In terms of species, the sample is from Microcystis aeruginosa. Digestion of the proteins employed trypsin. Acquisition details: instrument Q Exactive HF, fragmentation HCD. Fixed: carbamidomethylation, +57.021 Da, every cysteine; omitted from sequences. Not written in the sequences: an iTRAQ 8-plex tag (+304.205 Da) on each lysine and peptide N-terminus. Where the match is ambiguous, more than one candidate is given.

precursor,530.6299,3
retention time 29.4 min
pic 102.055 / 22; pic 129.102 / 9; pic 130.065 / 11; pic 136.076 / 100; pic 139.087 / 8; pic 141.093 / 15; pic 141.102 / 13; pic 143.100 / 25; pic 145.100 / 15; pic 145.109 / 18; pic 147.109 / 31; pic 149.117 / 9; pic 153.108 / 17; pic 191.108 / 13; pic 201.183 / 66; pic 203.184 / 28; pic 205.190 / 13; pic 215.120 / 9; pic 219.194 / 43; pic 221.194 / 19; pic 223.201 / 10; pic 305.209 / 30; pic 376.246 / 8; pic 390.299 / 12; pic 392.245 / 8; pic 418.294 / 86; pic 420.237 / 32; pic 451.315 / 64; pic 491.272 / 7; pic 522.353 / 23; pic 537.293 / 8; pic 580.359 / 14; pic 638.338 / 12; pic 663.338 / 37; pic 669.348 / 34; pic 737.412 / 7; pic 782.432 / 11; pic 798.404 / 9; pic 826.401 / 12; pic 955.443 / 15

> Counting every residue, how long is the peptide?
Number of residues: 8.

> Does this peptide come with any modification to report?
No modification to report.

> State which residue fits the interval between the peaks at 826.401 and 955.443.
The two peaks differ by 129.042; this matches glutamate (E), residue mass 129.043.

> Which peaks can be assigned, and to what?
{"y1 +K": 451.315, "y2 +A": 522.353, "b1 +D": 420.237, "b3 +WG": 663.338, "b4 +Y": 826.401, "b5 +E": 955.443, "a1": 392.245, "a4": 798.404, "imm E": 102.055, "imm Y": 136.076, "tag ion": 305.209}

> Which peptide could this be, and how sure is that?
DWGYELAK
Confidence: secure, 99%
Not ruled out: none

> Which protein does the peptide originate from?
Isocitrate dehydrogenase [NADP] (icd, B0JL76), residues 253 to 260.

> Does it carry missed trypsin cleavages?
Zero missed sites.